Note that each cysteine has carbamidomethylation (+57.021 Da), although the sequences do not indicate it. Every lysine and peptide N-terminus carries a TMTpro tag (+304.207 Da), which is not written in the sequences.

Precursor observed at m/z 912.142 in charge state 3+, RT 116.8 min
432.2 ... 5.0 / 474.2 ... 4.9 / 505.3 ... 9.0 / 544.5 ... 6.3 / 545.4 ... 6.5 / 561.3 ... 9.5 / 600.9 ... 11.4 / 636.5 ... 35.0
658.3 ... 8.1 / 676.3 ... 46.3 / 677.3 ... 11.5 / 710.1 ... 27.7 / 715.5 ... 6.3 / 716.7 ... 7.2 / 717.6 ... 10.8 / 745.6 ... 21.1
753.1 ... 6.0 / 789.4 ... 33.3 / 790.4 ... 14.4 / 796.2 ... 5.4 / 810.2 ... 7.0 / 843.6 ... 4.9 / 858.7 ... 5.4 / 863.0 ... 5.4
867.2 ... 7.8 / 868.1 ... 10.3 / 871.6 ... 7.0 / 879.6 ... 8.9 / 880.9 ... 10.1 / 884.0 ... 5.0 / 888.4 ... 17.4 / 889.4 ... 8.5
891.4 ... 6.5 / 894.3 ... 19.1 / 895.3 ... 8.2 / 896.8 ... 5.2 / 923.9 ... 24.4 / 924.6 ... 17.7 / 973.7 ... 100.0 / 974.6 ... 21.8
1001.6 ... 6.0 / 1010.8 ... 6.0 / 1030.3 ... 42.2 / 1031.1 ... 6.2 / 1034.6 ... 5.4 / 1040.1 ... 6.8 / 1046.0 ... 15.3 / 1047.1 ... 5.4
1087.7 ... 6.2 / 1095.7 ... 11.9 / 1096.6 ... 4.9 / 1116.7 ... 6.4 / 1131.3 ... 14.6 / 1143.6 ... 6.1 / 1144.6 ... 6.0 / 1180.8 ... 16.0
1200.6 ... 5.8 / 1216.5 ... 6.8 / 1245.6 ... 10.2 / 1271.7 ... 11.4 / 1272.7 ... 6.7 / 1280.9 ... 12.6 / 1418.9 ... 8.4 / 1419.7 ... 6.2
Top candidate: SLPLQDELAFAEDLVLDEEGAR
Probability correct: 0.99
Modifications: only the fixed ones; Chemical formula: C114[13C]7H193N27[15N]2O42; Theoretical neutral mass: 2733.4033 Da; From protein: Steroid hormone receptor ERR1 (ESRRA, P11474); Protein positions: 277-298; Protein's organism: Homo sapiens; Neutral mass: 2733.404 Da
Marked peaks:
| m/z | ion |
|---|---|
| 432.2 | y4 |
| 505.3 | b2 |
| 561.3 | y5 |
| 600.9 | b8 2+ |
| 636.5 | b9 2+ |
| 658.3 | y6-H2O |
| 676.3 | y6 |
| 677.3 | y6 iso1 |
| 710.1 | b10 2+ |
| 715.5 | b4 |
| 745.6 | b11 2+ |
| 789.4 | y7 |
| 790.4 | y7 iso1 |
| 843.6 | b5 |
| 888.4 | y8 |
| 889.4 | y8 iso1 |
| 923.9 | b14 2+ |
| 973.7 | b15 2+ |
| 1001.6 | y9 |
| 1010.8 | y18 2+ |
| 1030.3 | b16 2+ |
| 1116.7 | y10 |
| 1200.6 | b8 |
| 1245.6 | y11 |
| 1271.7 | b9 |
| 1272.7 | b9 iso1 |
| 1280.9 | b21 2+ |
| 1418.9 | b10 |
| 1419.7 | b10 iso1 |

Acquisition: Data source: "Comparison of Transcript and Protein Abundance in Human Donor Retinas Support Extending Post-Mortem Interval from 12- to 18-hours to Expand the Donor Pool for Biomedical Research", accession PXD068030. Organism of origin: Homo sapiens. Sample conditions: material: retina (macular punch inferior to fovea); mixed in multiplex: post-mortem interval 12 h and 18 h, 7 donors; fraction: high pH fraction 20% acetonitrile. Protease: trypsin. The mass spectrometer used was Orbitrap Eclipse, with CID as the fragmentation method. Fragment tolerance: 0.5 m/z.